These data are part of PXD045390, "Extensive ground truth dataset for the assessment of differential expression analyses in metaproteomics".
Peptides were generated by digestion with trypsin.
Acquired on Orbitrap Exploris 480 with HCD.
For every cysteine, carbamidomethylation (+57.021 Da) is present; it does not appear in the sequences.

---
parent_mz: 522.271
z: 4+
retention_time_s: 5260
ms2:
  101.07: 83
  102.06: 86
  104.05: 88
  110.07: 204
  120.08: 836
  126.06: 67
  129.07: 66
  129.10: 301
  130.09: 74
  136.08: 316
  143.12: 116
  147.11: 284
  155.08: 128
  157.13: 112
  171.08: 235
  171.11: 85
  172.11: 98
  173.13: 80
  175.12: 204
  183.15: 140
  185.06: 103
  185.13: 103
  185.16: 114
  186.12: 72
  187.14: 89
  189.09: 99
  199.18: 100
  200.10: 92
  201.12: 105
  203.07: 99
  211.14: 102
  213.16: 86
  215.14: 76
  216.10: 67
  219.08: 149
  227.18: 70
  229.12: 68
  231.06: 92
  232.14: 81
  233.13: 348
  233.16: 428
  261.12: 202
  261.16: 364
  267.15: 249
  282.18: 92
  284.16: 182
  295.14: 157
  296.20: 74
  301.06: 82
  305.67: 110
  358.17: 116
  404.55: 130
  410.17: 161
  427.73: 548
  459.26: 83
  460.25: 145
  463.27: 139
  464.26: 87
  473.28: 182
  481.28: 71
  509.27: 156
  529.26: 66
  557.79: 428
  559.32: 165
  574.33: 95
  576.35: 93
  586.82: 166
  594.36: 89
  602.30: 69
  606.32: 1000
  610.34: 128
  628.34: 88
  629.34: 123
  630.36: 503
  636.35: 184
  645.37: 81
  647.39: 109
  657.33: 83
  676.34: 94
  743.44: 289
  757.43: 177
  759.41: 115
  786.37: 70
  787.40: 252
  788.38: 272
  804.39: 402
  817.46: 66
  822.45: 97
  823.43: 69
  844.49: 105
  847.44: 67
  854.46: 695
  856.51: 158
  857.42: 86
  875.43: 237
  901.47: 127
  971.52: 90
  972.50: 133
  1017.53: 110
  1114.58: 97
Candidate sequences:
  DDGKLFAGAPPYPFHAQVR, 90%
Elemental formula: C97H140N26O26
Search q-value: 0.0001
Measured neutral mass: 2085.055 Da
Order not fixed by the main ion series: G3-L5, F6-G8, P13-F14, A16-V18
Fragment matches:
Q immonium: 101.07
H immonium: 110.07
F immonium: 120.08
Y immonium: 136.08
y1: 175.12
internal AGA: 200.10
a2: 203.07
b2: 231.06
y5²⁺: 305.67
internal PPY: 358.17
y10³⁺: 404.55
y7²⁺: 427.73
y4: 473.28
y8²⁺: 509.27
b5: 529.26
y9²⁺: 557.79
internal PPYPF: 602.30
y10²⁺: 606.32
y5: 610.34
b8-H2O: 786.37
b8: 804.39
y7: 854.46
b9-H2O: 857.42
b9: 875.43
y8: 1017.53
y9: 1114.58